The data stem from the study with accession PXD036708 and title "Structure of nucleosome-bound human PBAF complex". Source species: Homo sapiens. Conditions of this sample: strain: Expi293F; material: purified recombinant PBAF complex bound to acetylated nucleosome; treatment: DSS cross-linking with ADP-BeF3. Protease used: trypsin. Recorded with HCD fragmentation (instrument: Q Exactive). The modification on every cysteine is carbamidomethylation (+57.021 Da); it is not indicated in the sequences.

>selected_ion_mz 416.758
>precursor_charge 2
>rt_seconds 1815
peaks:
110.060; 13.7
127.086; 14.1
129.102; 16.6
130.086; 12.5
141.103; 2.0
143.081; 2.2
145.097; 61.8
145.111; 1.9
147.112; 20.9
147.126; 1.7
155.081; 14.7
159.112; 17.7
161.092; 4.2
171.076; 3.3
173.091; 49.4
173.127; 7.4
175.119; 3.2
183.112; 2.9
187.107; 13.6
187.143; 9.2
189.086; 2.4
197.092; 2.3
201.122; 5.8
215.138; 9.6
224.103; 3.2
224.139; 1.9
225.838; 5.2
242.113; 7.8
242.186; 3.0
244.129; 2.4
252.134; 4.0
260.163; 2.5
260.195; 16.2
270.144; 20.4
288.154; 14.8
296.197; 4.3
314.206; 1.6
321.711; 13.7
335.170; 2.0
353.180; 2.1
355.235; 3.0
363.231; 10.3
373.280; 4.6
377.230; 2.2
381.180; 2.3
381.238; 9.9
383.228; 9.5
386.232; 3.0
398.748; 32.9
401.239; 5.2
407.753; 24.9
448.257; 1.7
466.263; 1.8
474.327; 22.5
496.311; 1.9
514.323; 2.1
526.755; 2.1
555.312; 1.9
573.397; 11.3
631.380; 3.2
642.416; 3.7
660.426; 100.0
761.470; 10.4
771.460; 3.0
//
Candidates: {"ATSVTLLK": "99%"}
Modified residues: none | Formula: C37H69N9O12 | Calculated mass: 831.5066 Da | Source protein: SWI/SNF-related matrix-associated actin-dependent regulator of chromatin subfamily B member 1 (SMARCB1, Q12824) | Taxon: Homo sapiens | Neutral mass: 831.501 Da | Cleavage: one end was not made by the enzyme
Peak labels:
660.426: y6
145.097: a2
173.091: b2
407.753: prec-H2O^2
474.327: y4
147.112: y1
270.144: int(TSV-H2O)
159.112: int(SV-CO)
129.102: y1-H2O
260.195: y2
288.154: int(TSV)
155.081: b2-H2O
321.711: y6-H2O^2
187.107: int(SV)
130.086: y1-NH3
573.397: y5
761.470: y7
381.238: y7^2
215.138: int(TL)
187.143: int(TL-CO)
242.113: b3-H2O
173.127: int(VT-CO)
201.122: int(VT)
401.239: int(SVTL)
373.280: y3
296.197: int(VTL-H2O)
161.092: int(TS-CO)
642.416: y6-H2O
171.076: int(TS-H2O)
242.186: y2-H2O
183.112: int(VT-H2O)
189.086: int(TS)
555.312: b6-H2O
314.206: int(VTL)